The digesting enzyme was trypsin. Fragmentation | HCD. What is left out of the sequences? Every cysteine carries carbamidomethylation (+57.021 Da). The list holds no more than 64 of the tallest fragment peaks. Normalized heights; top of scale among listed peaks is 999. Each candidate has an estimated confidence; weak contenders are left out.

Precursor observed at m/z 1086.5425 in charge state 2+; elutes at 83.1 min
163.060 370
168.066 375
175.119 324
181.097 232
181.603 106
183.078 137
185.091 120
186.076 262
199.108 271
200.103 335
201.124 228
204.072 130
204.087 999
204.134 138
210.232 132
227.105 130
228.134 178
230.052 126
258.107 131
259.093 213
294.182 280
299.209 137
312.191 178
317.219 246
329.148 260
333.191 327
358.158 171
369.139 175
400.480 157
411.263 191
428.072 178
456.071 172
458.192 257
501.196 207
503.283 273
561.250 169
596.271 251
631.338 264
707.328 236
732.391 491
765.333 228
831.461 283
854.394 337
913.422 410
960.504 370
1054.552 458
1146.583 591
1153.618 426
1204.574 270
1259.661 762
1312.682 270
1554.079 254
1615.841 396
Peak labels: y2 +GK (204.134), y3 +L (317.219), y5 +GE (503.283), y6 +Q (631.338), y7 +T (732.391), y8 +V (831.461), y9 +E (960.504), y10 +W (1146.583), y11 +L (1259.661), y14 +ENI (1615.841), b2 +AQ (200.103), b3 +E (329.148), b4 +E (458.192), b8 (913.422), y3-18 (299.209), b2-17 (183.078)
Putative peptide: AQEEVENILWEVTQGELGK
Reliability: strong
Mods: none
Calculated mass: 2171.0746 Da
Matched intensity: 37%
Stretches of unproven order: A1-Q2, E6-I8, G15-E16, G18-K19